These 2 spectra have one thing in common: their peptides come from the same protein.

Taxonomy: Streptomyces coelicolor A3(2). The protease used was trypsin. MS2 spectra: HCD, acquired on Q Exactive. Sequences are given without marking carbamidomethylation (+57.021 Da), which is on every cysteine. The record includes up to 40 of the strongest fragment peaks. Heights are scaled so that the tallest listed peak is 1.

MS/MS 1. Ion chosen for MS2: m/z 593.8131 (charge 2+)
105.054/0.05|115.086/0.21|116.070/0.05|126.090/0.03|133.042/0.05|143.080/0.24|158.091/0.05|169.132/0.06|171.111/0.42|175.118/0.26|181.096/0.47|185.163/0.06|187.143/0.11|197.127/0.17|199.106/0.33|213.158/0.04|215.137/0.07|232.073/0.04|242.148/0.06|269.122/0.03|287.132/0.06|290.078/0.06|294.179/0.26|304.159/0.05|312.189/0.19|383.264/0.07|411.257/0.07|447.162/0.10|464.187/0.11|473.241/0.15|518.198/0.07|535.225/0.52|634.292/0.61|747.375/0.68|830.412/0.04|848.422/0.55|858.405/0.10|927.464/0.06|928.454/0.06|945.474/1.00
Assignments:
175.118 → y1+ +R
304.159 → y2+ +E
464.187 → y3+ +C
535.225 → y4+ +A
634.292 → y5+ +V
747.375 → y6+ +L
848.422 → y7+ +T
945.474 → y8+ +P
473.241 → y8++
143.080 → b2+ +AA
242.148 → b3+ +V
158.091 → y1-NH3+
287.132 → y2-NH3+
447.162 → y3-NH3+
518.198 → y4-NH3+
830.412 → y7-H2O+
927.464 → y8-H2O+
928.454 → y8-NH3+
115.086 → a2+
169.132 → internal-VP-CO
171.111 → internal-AV
181.096 → internal-PT-H2O
185.163 → internal-LV-CO
187.143 → internal-TL-CO
197.127 → internal-VP
199.106 → internal-PT
213.158 → internal-LV
215.137 → internal-TL
232.073 → internal-AC
290.078 → internal-CE
294.179 → internal-PTL-H2O
312.189 → internal-PTL
411.257 → internal-VPTL
133.042 → immonium C(cam)
Call: AAVPTLVACER [99%]

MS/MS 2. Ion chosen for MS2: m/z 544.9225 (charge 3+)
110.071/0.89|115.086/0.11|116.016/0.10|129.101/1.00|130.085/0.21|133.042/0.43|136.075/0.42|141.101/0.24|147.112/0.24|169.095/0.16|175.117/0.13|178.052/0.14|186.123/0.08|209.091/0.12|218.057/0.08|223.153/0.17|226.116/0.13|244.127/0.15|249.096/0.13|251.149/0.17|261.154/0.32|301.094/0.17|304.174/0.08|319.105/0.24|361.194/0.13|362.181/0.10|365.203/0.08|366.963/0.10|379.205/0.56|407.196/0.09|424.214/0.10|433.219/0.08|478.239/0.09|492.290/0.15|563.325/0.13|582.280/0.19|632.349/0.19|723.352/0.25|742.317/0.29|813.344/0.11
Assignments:
147.112 → y1+ +K
261.154 → y2+ +N
424.214 → y3+ +Y
582.280 → y5+ +GT
742.317 → y6+ +C
813.344 → y7+ +A
379.205 → b3+ +LQH
492.290 → b4+ +I
563.325 → b5+ +A
723.352 → b6+ +C
362.181 → b6++
129.101 → y1-H2O+
130.085 → y1-NH3+
244.127 → y2-NH3+
361.194 → b3-H2O+
141.101 → internal-PA-CO
169.095 → internal-PA
218.057 → internal-CG
223.153 → internal-HI-CO
251.149 → internal-HI
301.094 → internal-CGT-H2O
319.105 → internal-CGT
110.071 → immonium H
133.042 → immonium C(cam)
136.075 → immonium Y
Call: LQHIACPACGTYNK [99%]

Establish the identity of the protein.
Large ribosomal subunit protein bL32A (rpmF1, Q9ZBQ8).

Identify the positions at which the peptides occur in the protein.
AAVPTLVACER (22-32), LQHIACPACGTYNK (38-51).

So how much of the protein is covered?
25/57 residues (44%).